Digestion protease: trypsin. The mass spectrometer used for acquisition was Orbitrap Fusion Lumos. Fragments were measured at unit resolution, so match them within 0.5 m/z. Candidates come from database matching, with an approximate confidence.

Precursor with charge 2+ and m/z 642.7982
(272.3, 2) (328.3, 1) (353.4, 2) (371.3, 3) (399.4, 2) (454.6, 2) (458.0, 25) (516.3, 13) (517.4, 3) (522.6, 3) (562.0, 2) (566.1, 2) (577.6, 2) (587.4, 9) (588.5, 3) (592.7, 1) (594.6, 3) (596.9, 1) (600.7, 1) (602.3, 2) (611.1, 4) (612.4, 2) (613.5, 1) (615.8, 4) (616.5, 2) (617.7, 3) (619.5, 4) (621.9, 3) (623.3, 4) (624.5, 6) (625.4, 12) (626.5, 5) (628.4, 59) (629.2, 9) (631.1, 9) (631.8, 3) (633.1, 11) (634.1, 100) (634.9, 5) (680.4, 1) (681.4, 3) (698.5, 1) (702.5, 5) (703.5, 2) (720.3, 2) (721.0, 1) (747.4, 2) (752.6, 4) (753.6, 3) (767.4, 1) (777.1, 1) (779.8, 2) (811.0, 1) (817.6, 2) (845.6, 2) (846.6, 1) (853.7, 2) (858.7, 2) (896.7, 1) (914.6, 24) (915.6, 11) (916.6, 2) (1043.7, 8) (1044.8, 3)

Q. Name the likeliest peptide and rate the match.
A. QIEPDDAPM[Oxidation]PR
ID confidence: secure, 99%

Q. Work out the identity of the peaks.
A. y4 = 516.3, y5 = 587.4, y6 = 702.5, y7 = 817.6, y8 = 914.6, y8^2+ = 458.0, y9 = 1043.7, y9^2+ = 522.6, b3 = 371.3, b6-17 = 681.4, b7-17 = 752.6, parent-18^2+ = 634.1, y4 13C = 517.4, y5 13C = 588.5, y6 13C = 703.5, y8 13C = 915.6, y9 13C = 1044.8